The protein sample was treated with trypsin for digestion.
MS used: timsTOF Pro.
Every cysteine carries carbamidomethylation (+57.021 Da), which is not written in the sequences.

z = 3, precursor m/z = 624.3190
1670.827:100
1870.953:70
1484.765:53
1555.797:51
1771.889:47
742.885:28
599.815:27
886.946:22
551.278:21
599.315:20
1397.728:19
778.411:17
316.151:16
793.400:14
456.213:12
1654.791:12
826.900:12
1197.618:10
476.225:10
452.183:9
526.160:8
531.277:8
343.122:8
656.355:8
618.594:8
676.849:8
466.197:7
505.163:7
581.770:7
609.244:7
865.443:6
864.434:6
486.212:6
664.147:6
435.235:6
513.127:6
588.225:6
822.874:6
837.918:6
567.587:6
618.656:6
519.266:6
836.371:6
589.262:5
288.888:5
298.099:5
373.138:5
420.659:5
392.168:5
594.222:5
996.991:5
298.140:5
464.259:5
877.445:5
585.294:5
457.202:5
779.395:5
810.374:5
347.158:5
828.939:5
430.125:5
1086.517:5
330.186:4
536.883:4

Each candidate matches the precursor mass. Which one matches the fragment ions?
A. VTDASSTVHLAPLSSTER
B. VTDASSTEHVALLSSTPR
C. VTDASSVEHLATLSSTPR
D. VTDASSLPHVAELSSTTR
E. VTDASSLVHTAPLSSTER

Selected: D, VTDASSLPHVAELSSTTR. Count the b and y ions that match: 8 for A, 8 for B, 8 for C, 13 for D and 10 for E.

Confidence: 0.99
Peak identities:
mz,ion
551.278,y5
793.400,y7
864.434,y8
1197.618,y11
599.315,y11++
1397.728,y13
1484.765,y14
742.885,y14++
1555.797,y15
778.411,y15++
1670.827,y16
1771.889,y17
316.151,b3
826.900,y16-H2O++
877.445,y17-H2O++
298.140,b3-H2O
456.213,b5-H2O
618.656,precursor-NH3+++
1870.953,precursor
435.235,int. SLPH
599.815,y11++ isotope
865.443,y8 isotope